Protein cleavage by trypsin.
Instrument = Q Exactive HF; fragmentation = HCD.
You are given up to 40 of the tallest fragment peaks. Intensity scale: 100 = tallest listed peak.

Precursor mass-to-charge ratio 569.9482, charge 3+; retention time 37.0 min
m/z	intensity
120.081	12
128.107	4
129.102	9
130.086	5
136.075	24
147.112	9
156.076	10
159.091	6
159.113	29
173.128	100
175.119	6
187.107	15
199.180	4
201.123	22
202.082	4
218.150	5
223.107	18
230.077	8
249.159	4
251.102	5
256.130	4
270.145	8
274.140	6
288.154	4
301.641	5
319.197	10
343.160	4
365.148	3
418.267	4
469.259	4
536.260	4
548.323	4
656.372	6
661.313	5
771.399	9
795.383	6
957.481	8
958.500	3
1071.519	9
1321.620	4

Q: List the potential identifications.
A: SLSVSYNWDTHVTAK - 99%

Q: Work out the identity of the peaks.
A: 173.128 a2; 159.113 int SV-CO; 136.075 Y immonium; 201.123 b2; 223.107 int SY-CO; 187.107 int SV; 319.197 y3; 129.102 y1-H2O; 771.399 y7; 147.112 y1; 1071.519 y9; 270.145 b3-H2O; 957.481 y8; 656.372 y6; 159.091 W immonium; 274.140 int SVS; 130.086 y1-NH3; 661.313 y11++; 251.102 int SY; 218.150 y2; 1321.620 y11; 418.267 y4; 288.154 b3; 256.130 int SVS-H2O; 536.260 y9++; 365.148 int SYN

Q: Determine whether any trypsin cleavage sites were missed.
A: There are none.

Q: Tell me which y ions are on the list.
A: y1, y2, y3, y4, y6, y7, y8, y9 and y11.

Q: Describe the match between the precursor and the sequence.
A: That is an error of -2.1 ppm, since the calculated m/z is 569.9494.